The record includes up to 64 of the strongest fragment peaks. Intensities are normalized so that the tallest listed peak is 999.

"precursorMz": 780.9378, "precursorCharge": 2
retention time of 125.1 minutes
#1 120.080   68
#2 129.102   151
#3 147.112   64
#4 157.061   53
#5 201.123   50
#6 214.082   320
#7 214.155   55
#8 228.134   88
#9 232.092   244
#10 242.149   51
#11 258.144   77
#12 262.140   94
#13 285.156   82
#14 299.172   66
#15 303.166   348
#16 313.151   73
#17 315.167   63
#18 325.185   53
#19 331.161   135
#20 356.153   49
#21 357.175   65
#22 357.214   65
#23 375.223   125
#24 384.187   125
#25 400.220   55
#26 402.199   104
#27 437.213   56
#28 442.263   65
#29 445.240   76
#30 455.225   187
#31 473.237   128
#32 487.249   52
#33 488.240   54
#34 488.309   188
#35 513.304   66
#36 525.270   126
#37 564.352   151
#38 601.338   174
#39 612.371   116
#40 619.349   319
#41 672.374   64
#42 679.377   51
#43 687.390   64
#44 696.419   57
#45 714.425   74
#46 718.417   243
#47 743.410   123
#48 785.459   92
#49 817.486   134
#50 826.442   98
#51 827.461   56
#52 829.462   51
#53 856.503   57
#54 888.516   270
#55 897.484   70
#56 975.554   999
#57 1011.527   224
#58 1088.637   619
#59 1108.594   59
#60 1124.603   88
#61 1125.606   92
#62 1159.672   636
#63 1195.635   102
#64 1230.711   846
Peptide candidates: {"SSGVAAISAVVMLLDK": 0.99}
Modifications: none | Monoisotopic mass: 1559.8593 Da | Error: +1.1 ppm | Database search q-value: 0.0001 | Residues the ladder does not order: S1-G3
Marked peaks:
- y(1)-H2O+, 129.102
- y(1)+, 147.112
- b(2)-H2O+, 157.061
- int(IS), 201.123
- b(3)-H2O+, 214.082
- int(GVA), 228.134
- b(3)+, 232.092
- int(VAA), 242.149
- int(SAV), 258.144
- y(2)+, 262.140
- int(GVAA), 299.172
- a(4)+, 303.166
- b(4)-H2O+, 313.151
- int(SGVA), 315.167
- b(4)+, 331.161
- y(3)-H2O+, 357.214
- y(3)+, 375.223
- b(5)-H2O+, 384.187
- b(5)+, 402.199
- a(6)+, 445.240
- b(6)-H2O+, 455.225
- b(6)+, 473.237
- y(4)+, 488.309
- y(5)-H2O+, 601.338
- y(5)+, 619.349
- y(6)+, 718.417
- y(7)+, 817.486
- y(8)+, 888.516
- y(9)+, 975.554
- y(10)+, 1088.637
- y(11)+, 1159.672
- y(12)+, 1230.711

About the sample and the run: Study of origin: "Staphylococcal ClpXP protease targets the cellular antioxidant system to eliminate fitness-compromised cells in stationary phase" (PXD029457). Sample source (organism): Staphylococcus aureus. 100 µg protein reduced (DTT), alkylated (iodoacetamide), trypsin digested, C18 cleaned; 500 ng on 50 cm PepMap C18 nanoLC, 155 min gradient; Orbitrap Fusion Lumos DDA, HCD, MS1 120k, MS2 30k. Proteolytic enzyme: trypsin. The instrument in this experiment was Orbitrap Fusion Lumos.